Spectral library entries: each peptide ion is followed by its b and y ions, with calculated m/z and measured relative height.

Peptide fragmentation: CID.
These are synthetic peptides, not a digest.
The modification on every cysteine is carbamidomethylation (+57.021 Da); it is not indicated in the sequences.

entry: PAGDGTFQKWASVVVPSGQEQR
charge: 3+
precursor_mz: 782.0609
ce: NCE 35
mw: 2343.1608
data:
  341.1456: 30  # b4
  401.1961: 110  # y7++
  450.7303: 30  # y8++
  499.2147: 20  # b6
  580.2802: 20  # b11++
  617.3002: 40  # y5
  623.7962: 20  # b12++
  628.8333: 20  # y12++
  646.2831: 20  # b7
  673.3304: 70  # b13++
  704.3322: 50  # y6
  722.8646: 380  # b14++
  772.3988: 50  # b15++
  774.3417: 10  # b8
  801.3849: 1000  # y7
  820.9252: 30  # b16++
  864.4412: 30  # b17++
  900.4534: 250  # y8
  902.4366: 70  # b9
  923.4839: 20  # y16++
  999.5218: 150  # y9
  1002.5185: 40  # y18++
  1021.5025: 20  # b20++
  1088.5160: 30  # b10
  1098.5902: 10  # y10
  1159.5531: 30  # b11
  1185.6222: 20  # y11
  1444.7219: 10  # b14
  1543.7904: 30  # b15

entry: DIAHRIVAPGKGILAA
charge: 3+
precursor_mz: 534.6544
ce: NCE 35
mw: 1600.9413
data:
  161.0921: 20  # y2
  229.1183: 70  # b2
  297.1613: 40  # b5++
  300.1554: 20  # b3
  353.7034: 210  # b6++
  363.7291: 290  # y8++
  399.2476: 40  # y9++
  403.2376: 440  # b7++
  437.2143: 40  # b4
  438.7561: 710  # b8++
  444.2816: 20  # y5
  448.7818: 10  # y10++
  487.2825: 20  # b9++
  505.3239: 310  # y11++
  515.7933: 30  # b10++
  572.3766: 30  # y6
  579.8408: 30  # b11++
  583.3744: 50  # y12++
  593.3154: 70  # b5
  608.3515: 40  # b12++
  629.3981: 60  # y7
  651.9039: 170  # y13++
  664.8935: 110  # b13++
  687.4224: 1000  # y14++
  706.3995: 60  # b6
  721.4355: 200  # b14++
  726.4509: 430  # y8
  756.9541: 210  # b15++
  797.4880: 200  # y9
  805.4679: 100  # b7
  876.5050: 230  # b8
  896.5564: 40  # y10

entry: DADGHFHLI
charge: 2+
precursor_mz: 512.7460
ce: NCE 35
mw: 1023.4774
data:
  187.0713: 40  # b2
  245.1860: 110  # y2
  302.0983: 40  # b3
  333.6897: 20  # y5++
  362.2005: 100  # y6++
  382.2449: 80  # y3
  390.6566: 310  # b7++
  419.7140: 240  # y7++
  447.1987: 1000  # b8++
  455.2325: 190  # y8++
  496.1786: 130  # b5
  529.3133: 110  # y4
  643.2471: 40  # b6
  666.3722: 50  # y5
  723.3937: 100  # y6
  780.3060: 410  # b7
  838.4206: 80  # y7
  893.3900: 70  # b8

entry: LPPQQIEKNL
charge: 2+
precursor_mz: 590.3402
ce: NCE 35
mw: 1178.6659
data:
  211.1441: 48  # b2
  246.1448: 48  # y2
  374.2398: 48  # y3
  436.2554: 32  # b4
  467.7715: 79  # b8++
  485.2718: 476  # y8++
  503.2824: 63  # y4
  524.7929: 127  # b9++
  533.7982: 1000  # y9++
  564.3140: 111  # b5
  616.3665: 32  # y5
  677.3981: 95  # b6
  744.4250: 32  # y6
  806.4407: 143  # b7
  934.5356: 175  # b8
  969.5364: 428  # y8

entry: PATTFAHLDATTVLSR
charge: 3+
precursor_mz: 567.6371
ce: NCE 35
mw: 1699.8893
data:
  169.0972: 40  # b2
  175.1190: 20  # y1
  262.1510: 40  # y2
  270.1448: 30  # b3
  288.1792: 20  # y5++
  363.6821: 240  # b7++
  371.1925: 20  # b4
  375.2350: 150  # y3
  420.2242: 120  # b8++
  474.3035: 180  # y4
  477.7376: 210  # b9++
  488.2771: 20  # y9++
  513.2562: 80  # b10++
  518.2609: 30  # b5
  556.8066: 100  # y10++
  575.3511: 210  # y5
  589.2980: 40  # b6
  592.3251: 60  # y11++
  614.3038: 20  # b12++
  663.8381: 10  # b13++
  665.8593: 180  # y12++
  676.3988: 210  # y6
  716.3832: 150  # y13++
  720.3801: 20  # b14++
  726.3569: 60  # b7
  747.4359: 180  # y7
  763.8961: 10  # b15++
  766.9070: 1000  # y14++
  802.4255: 340  # y15++
  839.4410: 20  # b8
  862.4629: 350  # y8
  954.4680: 10  # b9
  975.5469: 150  # y9
  1025.5051: 20  # b10
  1112.6058: 30  # y10

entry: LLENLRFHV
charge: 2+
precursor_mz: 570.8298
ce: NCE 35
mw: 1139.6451
data:
  227.1754: 140  # b2
  255.1452: 70  # y2
  356.2180: 40  # b3
  393.2245: 60  # y6++
  402.2136: 80  # y3
  443.7609: 20  # b7++
  457.7458: 440  # y7++
  470.2609: 40  # b4
  512.2903: 1000  # b8++
  514.2878: 260  # y8++
  558.3147: 190  # y4
  583.3450: 30  # b5
  671.3987: 80  # y5
  739.4461: 140  # b6
  785.4417: 250  # y6
  886.5145: 160  # b7
  914.4843: 420  # y7
  1023.5734: 40  # b8
  1027.5684: 20  # y8

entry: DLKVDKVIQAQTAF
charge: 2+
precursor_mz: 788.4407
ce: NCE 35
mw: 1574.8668
data:
  338.1711: 50  # y3
  357.2133: 50  # b3
  456.2816: 210  # b4
  466.2296: 120  # y4
  503.2900: 10  # y9++
  520.3110: 60  # b9++
  537.2667: 120  # y5
  555.8295: 90  # b10++
  560.8035: 20  # y10++
  571.3086: 290  # b5
  610.3377: 30  # y11++
  619.8588: 250  # b11++
  665.3253: 330  # y6
  670.3826: 280  # b12++
  674.3852: 390  # y12++
  699.4036: 230  # b6
  705.9012: 1000  # b13++
  730.9272: 520  # y13++
  778.4094: 240  # y7
  798.4720: 310  # b7
  877.4778: 90  # y8
  911.5560: 850  # b8
  1005.5728: 190  # y9
  1039.6146: 720  # b9
  1110.6517: 440  # b10
  1120.5997: 270  # y10
  1219.6681: 270  # y11
  1238.7103: 260  # b11
  1339.7579: 20  # b12

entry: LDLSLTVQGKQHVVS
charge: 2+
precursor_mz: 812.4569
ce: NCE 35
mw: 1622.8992
data:
  342.2024: 10  # b3
  429.2344: 30  # b4
  441.2456: 20  # y4
  542.3184: 30  # b5
  569.3042: 10  # y5
  592.3377: 30  # b11++
  598.3433: 20  # y11++
  641.8593: 30  # y12++
  643.3661: 30  # b6
  660.8671: 440  # b12++
  697.3992: 80  # y6
  698.4014: 140  # y13++
  710.4014: 1000  # b13++
  742.4345: 50  # b7
  754.4206: 110  # y7
  755.9149: 170  # y14++
  759.9355: 840  # b14++
  870.4931: 40  # b8
  882.4792: 50  # y8
  927.5146: 10  # b9
  981.5476: 50  # y9
  1055.6095: 20  # b10
  1082.5953: 80  # y10
  1183.6681: 40  # b11
  1195.6793: 10  # y11
  1320.7271: 20  # b12

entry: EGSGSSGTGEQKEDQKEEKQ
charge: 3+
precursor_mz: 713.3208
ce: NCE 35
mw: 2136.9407
data:
  267.1319: 56  # y4++
  275.1714: 28  # y2
  395.2087: 528  # y6++
  404.2140: 111  # y3
  452.7222: 139  # y7++
  517.2435: 56  # y8++
  533.2566: 56  # y4
  581.2910: 111  # y9++
  645.3203: 472  # y10++
  661.3515: 28  # y5
  675.2762: 56  # b14++
  720.2795: 28  # b9
  738.3522: 417  # y12++
  739.3055: 111  # b15++
  789.4101: 361  # y6
  817.3868: 833  # y14++
  849.3221: 56  # b10
  860.9028: 1000  # y15++
  867.8743: 139  # b17++
  904.4371: 444  # y7
  932.3956: 83  # b18++
  932.9296: 500  # y17++
  976.4456: 278  # y18++
  977.3807: 83  # b11
  996.4431: 556  # b19++
  1004.9564: 56  # y19++
  1349.5452: 83  # b14

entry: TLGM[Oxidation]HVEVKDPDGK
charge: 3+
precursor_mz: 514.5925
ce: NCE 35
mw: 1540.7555
data:
  204.1343: 140  # y2
  215.1390: 70  # b2
  328.1653: 10  # b6++
  379.7058: 120  # y7++
  416.2140: 250  # y4
  419.1959: 10  # b4
  444.2271: 40  # y8++
  493.7613: 120  # y9++
  506.2682: 50  # b9++
  531.2409: 30  # y5
  556.2548: 10  # b5
  562.2908: 40  # y10++
  563.7817: 420  # b10++
  635.8085: 10  # y11++
  655.3232: 80  # b6
  659.3359: 10  # y6
  664.3192: 1000  # y12++
  669.8215: 450  # b12++
  698.3323: 40  # b13++
  720.8612: 40  # y13++
  758.4043: 30  # y7
  784.3658: 70  # b7
  883.4342: 20  # b8
  887.4469: 10  # y8

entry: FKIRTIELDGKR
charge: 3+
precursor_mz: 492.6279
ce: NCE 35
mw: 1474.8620
data:
  175.1190: 230  # y1
  238.1348: 10  # y4++
  273.1815: 30  # b4++
  276.1707: 80  # b2
  294.6768: 70  # y5++
  303.2139: 20  # y2
  323.7054: 40  # b5++
  359.1981: 80  # y6++
  360.2354: 200  # y3
  380.2474: 110  # b6++
  389.2547: 30  # b3
  415.7402: 50  # y7++
  444.7687: 160  # b7++
  466.2640: 60  # y8++
  475.2623: 720  # y4
  501.3108: 40  # b8++
  544.3146: 130  # y9++
  545.3558: 90  # b4
  558.8242: 130  # b9++
  587.3350: 50  # b10++
  588.3464: 180  # y5
  600.8566: 1000  # y10++
  646.4035: 80  # b5
  651.3824: 90  # b11++
  664.9041: 140  # y11++
  717.3890: 70  # y6
  759.4875: 20  # b6
  888.5302: 30  # b7
  1001.6143: 10  # b8
  1116.6411: 20  # b9

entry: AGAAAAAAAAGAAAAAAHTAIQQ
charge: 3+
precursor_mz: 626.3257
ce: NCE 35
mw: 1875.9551
data:
  200.1030: 10  # b3
  271.1401: 40  # b4
  275.1350: 220  # y2
  342.1772: 70  # b5
  384.7036: 20  # y7++
  388.2191: 140  # y3
  413.2143: 110  # b6
  459.2562: 20  # y4
  484.2514: 200  # b7
  491.2592: 30  # y10++
  555.2885: 450  # b8
  560.3038: 80  # y5
  562.2964: 40  # y12++
  590.8071: 100  # y13++
  659.3365: 100  # b18++
  661.8442: 70  # y15++
  697.3628: 240  # y6
  709.8604: 170  # b19++
  732.8813: 60  # y17++
  745.3790: 1000  # b20++
  754.3842: 100  # b11
  768.3999: 240  # y7
  801.9210: 990  # b21++
  803.9185: 80  # y19++
  825.4213: 90  # b12
  839.4370: 90  # y8
  865.9503: 270  # b22++
  874.9556: 30  # y21++
  896.4584: 80  # b13
  910.4741: 20  # y9
  967.4955: 70  # b14
  981.5112: 10  # y10
  1038.5327: 80  # b15
  1109.5698: 20  # b16
  1180.6069: 30  # y13
  1317.6658: 20  # b18
  1489.7506: 40  # b20

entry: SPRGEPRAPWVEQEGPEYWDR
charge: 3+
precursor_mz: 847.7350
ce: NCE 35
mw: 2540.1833
data:
  341.1932: 30  # b3
  390.7092: 30  # b7++
  398.2146: 20  # b4
  426.2278: 20  # b8++
  476.2252: 10  # y3
  527.2573: 300  # b5
  567.7938: 20  # b10++
  590.2569: 20  # y9++
  617.3280: 20  # b11++
  624.3100: 20  # b6
  639.2885: 160  # y4
  654.7782: 30  # y10++
  681.8493: 200  # b12++
  704.3124: 20  # y11++
  745.8786: 70  # b13++
  768.3311: 20  # y5
  780.4111: 70  # b7
  797.3521: 30  # y12++
  810.3999: 280  # b14++
  838.9106: 200  # b15++
  865.3839: 50  # y6
  881.3970: 20  # y14++
  887.4370: 10  # b16++
  922.4053: 280  # y7
  948.5010: 20  # b9
  951.9583: 260  # b17++
  959.4476: 10  # y15++
  1007.9739: 1000  # y16++
  1033.4900: 90  # b18++
  1051.4480: 70  # y8
  1072.4952: 30  # y17++
  1101.0060: 70  # y18++
  1126.5297: 30  # b19++
  1134.5803: 40  # b10
  1179.5065: 80  # y9
  1184.0431: 580  # b20++
  1308.5491: 40  # y10
  1407.6176: 20  # y11
  1690.7496: 20  # y13
  1761.7867: 10  # y14